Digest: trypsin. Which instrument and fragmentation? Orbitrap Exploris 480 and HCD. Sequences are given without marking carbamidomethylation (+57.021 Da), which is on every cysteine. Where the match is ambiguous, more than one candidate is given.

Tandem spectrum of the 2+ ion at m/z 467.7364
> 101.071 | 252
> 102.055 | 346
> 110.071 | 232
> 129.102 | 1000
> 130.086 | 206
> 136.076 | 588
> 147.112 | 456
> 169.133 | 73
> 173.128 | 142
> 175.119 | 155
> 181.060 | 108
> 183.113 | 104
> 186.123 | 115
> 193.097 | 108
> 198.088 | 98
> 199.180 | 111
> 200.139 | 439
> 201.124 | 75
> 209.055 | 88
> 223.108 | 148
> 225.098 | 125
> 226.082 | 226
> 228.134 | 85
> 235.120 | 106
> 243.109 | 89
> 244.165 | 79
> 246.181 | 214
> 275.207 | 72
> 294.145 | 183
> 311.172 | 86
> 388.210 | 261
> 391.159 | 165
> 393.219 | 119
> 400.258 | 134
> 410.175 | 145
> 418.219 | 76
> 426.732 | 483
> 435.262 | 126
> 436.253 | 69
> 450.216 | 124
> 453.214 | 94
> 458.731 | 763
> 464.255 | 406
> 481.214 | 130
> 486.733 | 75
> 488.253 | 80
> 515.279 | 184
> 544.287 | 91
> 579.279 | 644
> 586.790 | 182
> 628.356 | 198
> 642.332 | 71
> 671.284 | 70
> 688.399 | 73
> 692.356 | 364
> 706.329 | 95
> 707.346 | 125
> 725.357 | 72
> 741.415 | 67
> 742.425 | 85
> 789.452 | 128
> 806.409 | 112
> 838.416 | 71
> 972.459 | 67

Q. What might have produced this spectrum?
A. QNLDAM(+15.99)VK 99%

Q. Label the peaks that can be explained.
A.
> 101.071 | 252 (a1)
> 102.055 | 346 (unknown)
> 110.071 | 232 (unknown)
> 129.102 | 1000 (y1-H2O)
> 130.086 | 206 (y1-NH3)
> 136.076 | 588 (unknown)
> 147.112 | 456 (y1)
> 169.133 | 73 (unknown)
> 173.128 | 142 (unknown)
> 175.119 | 155 (unknown)
> 181.060 | 108 (unknown)
> 183.113 | 104 (unknown)
> 186.123 | 115 (unknown)
> 193.097 | 108 (unknown)
> 198.088 | 98 (unknown)
> 199.180 | 111 (unknown)
> 200.139 | 439 (unknown)
> 201.124 | 75 (unknown)
> 209.055 | 88 (unknown)
> 223.108 | 148 (unknown)
> 225.098 | 125 (b2-H2O)
> 226.082 | 226 (b2-NH3)
> 228.134 | 85 (unknown)
> 235.120 | 106 (unknown)
> 243.109 | 89 (b2)
> 244.165 | 79 (unknown)
> 246.181 | 214 (y2)
> 275.207 | 72 (unknown)
> 294.145 | 183 (unknown)
> 311.172 | 86 (unknown)
> 388.210 | 261 (unknown)
> 391.159 | 165 (unknown)
> 393.219 | 119 (y3)
> 400.258 | 134 (y4-CH4SO)
> 410.175 | 145 (unknown)
> 418.219 | 76 (unknown)
> 426.732 | 483 (unknown)
> 435.262 | 126 (unknown)
> 436.253 | 69 (unknown)
> 450.216 | 124 (unknown)
> 453.214 | 94 (b4-H2O)
> 458.731 | 763 (p-H2O++)
> 464.255 | 406 (y4)
> 481.214 | 130 (unknown)
> 486.733 | 75 (unknown)
> 488.253 | 80 (unknown)
> 515.279 | 184 (y5-CH4SO)
> 544.287 | 91 (unknown)
> 579.279 | 644 (y5)
> 586.790 | 182 (unknown)
> 628.356 | 198 (unknown)
> 642.332 | 71 (unknown)
> 671.284 | 70 (b6-H2O)
> 688.399 | 73 (unknown)
> 692.356 | 364 (y6)
> 706.329 | 95 (unknown)
> 707.346 | 125 (unknown)
> 725.357 | 72 (unknown)
> 741.415 | 67 (unknown)
> 742.425 | 85 (unknown)
> 789.452 | 128 (unknown)
> 806.409 | 112 (y7)
> 838.416 | 71 (unknown)
> 972.459 | 67 (unknown)

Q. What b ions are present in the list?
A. b2.

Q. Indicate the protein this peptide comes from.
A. Acyl-CoA dehydrogenase (FSA05_11705, A0A5C6KD94, Parabacteroides distasonis), residues 93 to 100 (not unique: other genes encoding it, 19).